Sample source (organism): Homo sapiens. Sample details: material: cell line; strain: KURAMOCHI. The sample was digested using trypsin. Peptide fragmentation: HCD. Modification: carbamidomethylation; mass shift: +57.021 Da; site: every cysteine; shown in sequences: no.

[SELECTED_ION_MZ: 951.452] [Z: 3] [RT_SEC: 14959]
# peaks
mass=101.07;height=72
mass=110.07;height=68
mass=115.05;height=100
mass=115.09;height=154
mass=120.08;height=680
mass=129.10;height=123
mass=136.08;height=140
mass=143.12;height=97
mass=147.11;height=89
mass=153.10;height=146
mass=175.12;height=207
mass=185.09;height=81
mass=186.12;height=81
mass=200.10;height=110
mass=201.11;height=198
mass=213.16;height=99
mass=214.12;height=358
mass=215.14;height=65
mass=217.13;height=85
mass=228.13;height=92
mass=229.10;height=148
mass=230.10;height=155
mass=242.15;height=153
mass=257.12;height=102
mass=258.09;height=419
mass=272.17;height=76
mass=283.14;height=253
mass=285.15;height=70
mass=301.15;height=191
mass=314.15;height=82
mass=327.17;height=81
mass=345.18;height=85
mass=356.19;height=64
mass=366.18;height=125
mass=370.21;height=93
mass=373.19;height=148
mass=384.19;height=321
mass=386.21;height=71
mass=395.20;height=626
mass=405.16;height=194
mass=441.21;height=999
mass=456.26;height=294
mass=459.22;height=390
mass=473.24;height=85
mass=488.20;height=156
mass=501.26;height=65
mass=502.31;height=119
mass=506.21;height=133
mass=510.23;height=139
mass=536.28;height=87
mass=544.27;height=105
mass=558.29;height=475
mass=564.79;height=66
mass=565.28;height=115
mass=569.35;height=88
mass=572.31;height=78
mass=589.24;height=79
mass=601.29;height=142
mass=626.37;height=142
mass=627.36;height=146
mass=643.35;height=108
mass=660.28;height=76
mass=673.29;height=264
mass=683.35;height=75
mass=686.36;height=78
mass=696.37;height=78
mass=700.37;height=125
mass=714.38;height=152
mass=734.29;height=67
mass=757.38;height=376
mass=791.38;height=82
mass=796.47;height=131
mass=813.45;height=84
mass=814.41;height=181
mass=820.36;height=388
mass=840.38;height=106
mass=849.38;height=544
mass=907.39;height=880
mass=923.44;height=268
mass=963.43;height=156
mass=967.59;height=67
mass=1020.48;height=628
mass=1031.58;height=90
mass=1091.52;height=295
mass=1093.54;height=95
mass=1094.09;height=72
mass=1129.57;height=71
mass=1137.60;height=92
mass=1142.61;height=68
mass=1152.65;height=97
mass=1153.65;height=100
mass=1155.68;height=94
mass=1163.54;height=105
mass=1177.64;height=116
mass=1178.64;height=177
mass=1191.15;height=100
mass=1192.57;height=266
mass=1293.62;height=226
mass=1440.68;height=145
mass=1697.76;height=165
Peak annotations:
b5-H2O	441.21
y7	907.39
F immonium	120.08
y8	1020.48
y3	395.20
y14^2	849.38
b6	558.29
int PC	258.09
b5	459.22
y6	820.36
b8	757.38
b2	214.12
b4-H2O	384.19
y9	1091.52
y10	1192.57
y5	673.29
b3-H2O	283.14
y11	1293.62
y1	175.12
int PM-CO	201.11
int PCF	405.16
b3	301.15
b9	814.41
y14	1697.76
y16^2	963.43
int PC-CO	230.10
int AGI	242.15
int PM	229.10
y12	1440.68
Y immonium	136.08
y4	510.23
int PCFT	506.21
int QA	200.10
y14-H2O^2	840.38
int QAG	257.12
b1	115.05
int QAGI	370.21
int VQ	228.13
int VSTG	345.18
a2	186.12
Q immonium	101.07
int TGVQ	386.21
int GVQ	285.15
int GVQA	356.19
What it could be:
1. [Carbamyl]-AVSTGVQAGIPMPCFTTALSFYDGYR (99%)
Modifications: carbamylation on the N-terminus; Elemental formula: C127H190N32O39S2; Backbone bonds with an ion: 20 of 25; Protein match: 6-phosphogluconate dehydrogenase, decarboxylating (PGD, P52209); Position in protein: 409-434; Order not fixed by the main ion series: T4-G5, Q7-A8, P11-M12, P13-C14, G24-Y25